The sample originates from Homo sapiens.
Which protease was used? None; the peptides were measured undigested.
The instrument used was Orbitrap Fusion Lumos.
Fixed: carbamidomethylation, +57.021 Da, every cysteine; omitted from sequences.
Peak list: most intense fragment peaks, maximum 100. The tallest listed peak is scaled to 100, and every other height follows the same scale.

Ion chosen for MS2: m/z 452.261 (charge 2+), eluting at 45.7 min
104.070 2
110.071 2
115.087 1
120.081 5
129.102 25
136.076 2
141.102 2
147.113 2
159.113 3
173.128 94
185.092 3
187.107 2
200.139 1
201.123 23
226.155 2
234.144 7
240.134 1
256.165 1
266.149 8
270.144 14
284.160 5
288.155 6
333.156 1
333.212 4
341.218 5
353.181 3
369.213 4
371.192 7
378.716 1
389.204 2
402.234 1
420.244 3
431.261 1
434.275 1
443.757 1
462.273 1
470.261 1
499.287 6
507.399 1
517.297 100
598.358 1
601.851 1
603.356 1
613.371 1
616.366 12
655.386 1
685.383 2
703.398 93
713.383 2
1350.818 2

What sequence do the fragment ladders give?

Since the precursor at m/z 452.261 has charge 2+, its neutral mass is 902.507 Da.

The y ions, taken from the C-terminus, build up from water plus a proton (19.018):
y1 147.113: +128.095 = K
y2 234.144: +87.031 = S
y3 333.212: +99.068 = V
y4 420.244: +87.032 = S
y5 517.297: +97.053 = P
y6 616.366: +99.069 = V
y7 703.398: +87.032 = S
Last y -> MH+ (whole peptide): 200.12 = a gap consistent with L/I + S, or T + V

Here is the b series, read from the N-terminus and starting from a proton (1.007):
b2 201.123: +200.116 = a gap consistent with L/I + S, or T + V
b3 288.155: +87.032 = S

These steps get as far as <gap 200.116>SVPSVSK, leaving the gaps open.

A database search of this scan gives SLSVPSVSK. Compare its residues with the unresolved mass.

SL accounts for the 200.116 gap (calc. 200.116).
The peptide's calculated mass is 902.507 Da.

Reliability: confident, 99%
Fragment ions: y1-H2O (129.10) | y1 (147.11) | int. SV-CO (159.11) | a2 (173.13) | int. PS (185.09) | int. SV (187.11) | b2 (201.12) | y2 (234.14) | int. SVP-H2O (266.15) | b3-H2O (270.14) | int. SVP (284.16) | b3 (288.16) | y3 (333.21) | b4-H2O (369.21) | int. SVPS (371.19) | y4-H2O (402.23) | y4 (420.24) | y5-H2O (499.29) | y5 (517.30) | y6-H2O (598.36) | y6 (616.37) | y7-H2O (685.38) | y7 (703.40)